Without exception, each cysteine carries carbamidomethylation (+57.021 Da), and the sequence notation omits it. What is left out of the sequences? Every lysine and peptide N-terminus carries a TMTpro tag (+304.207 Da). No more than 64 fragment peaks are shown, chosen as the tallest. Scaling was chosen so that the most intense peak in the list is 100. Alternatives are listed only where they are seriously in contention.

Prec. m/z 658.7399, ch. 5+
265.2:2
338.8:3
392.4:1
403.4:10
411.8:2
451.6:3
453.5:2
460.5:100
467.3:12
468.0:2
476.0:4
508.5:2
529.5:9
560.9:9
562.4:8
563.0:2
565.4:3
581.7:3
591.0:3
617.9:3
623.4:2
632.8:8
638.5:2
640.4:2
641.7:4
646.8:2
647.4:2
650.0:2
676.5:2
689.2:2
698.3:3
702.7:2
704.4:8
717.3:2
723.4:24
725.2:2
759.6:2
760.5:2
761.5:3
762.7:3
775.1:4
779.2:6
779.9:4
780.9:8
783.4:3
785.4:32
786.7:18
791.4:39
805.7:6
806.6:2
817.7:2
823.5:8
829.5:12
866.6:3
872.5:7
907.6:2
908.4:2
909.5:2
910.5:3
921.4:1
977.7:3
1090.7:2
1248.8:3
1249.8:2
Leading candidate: SHFEQW(kyn)GTLTDCVVMRDPNTKR
Match confidence: highly likely
Close rivals: none in contention
PTMs: oxidation to kynurenine on W6 | Formula: C129[13C]14H227N37[15N]4O43S2 | Error: +0.1 ppm | Intensity explained: 59% | Observed mass: 3288.663 Da | Residues whose order the peaks leave open: S1-H2, T8-L9, T10-D11, C12-D17, P18-R22
Peak labels: b3^2 338.8 | b4^2 403.4 | y5^2 460.5 | b5^2 467.3 | b2 529.5 | y11^3 560.9 | b6^2 562.4 | b7^2 591.0 | y13^3 632.8 | b3 676.5 | y16^3 723.4 | y17^3 786.7 | b17^3 791.4 | y18^3 829.5

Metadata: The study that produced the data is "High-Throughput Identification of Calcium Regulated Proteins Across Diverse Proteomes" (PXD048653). Sample source (organism): Homo sapiens. Proteome integral solubility alteration (PISA) thermal stability assays were used to find proteins whose thermostability changes with calcium, across human cell lysate, yeast lysate and mouse mitochondria. In these runs, HEK293T lysates treated with EGTA, calcium, magnesium or calcium plus magnesium were heated over a 42-62 °C gradient, and the soluble fractions were TMTpro-multiplexed and fractionated. The protease here was trypsin. Instrument: Orbitrap Eclipse, CID. MS2 resolution: low (0.5 m/z tolerance).